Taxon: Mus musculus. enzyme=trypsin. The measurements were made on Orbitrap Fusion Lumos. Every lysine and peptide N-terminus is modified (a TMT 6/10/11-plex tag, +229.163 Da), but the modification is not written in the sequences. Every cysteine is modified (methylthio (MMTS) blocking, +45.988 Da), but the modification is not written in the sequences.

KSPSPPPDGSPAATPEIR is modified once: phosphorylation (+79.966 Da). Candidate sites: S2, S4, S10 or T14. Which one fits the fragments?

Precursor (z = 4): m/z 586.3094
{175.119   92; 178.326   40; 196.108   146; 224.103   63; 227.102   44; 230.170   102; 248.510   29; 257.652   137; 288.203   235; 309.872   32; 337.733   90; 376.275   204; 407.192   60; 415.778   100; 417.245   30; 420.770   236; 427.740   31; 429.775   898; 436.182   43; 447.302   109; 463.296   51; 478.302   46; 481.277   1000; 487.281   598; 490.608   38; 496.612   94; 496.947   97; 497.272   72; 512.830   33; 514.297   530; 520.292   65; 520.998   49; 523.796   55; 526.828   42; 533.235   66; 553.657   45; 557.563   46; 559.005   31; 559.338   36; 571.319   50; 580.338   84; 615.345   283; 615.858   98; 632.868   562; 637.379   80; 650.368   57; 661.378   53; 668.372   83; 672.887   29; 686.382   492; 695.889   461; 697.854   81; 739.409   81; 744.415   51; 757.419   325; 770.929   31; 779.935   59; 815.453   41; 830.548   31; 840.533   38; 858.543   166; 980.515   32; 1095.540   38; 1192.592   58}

Compatible with y5 at 615.345, y6 at 686.382 and y7 at 757.419: S10. Not compatible: T14. The evidence from b4 2+ at 429.775, b8 2+ at 632.868 and b4 at 858.543 fits S10 and not S4. Compatible with b4 2+ at 429.775, b8 2+ at 632.868 and b4 at 858.543: S10. Not compatible: S2. Answer: S10 (KSPSPPPDGS(+79.97)PAATPEIR).

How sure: 0.99
Fragment ions: 175.12 y1, 227.10 int(PE), 230.17 intact tag, 257.65 y4 2+, 288.20 y2, 337.73 b2 2+, 407.19 int(PPPD), 417.25 y3, 420.77 b4-H2O 2+, 427.74 y8 2+, 429.78 b4 2+, 478.30 b5 2+, 497.27 y4-NH3, 514.30 y4, 526.83 b6 2+, 615.35 y5, 632.87 b8 2+, 661.38 b9 2+, 668.37 y6-H2O, 686.38 y6, 695.89 b10-H3PO4 2+, 739.41 y7-H2O, 744.42 b11-H3PO4 2+, 757.42 y7, 779.94 b12-H3PO4 2+, 815.45 b13-H3PO4 2+, 830.55 a4, 840.53 b4-H2O, 858.54 b4, 980.52 y10-H3PO4, 1095.54 y11-H3PO4, 1192.59 y12-H3PO4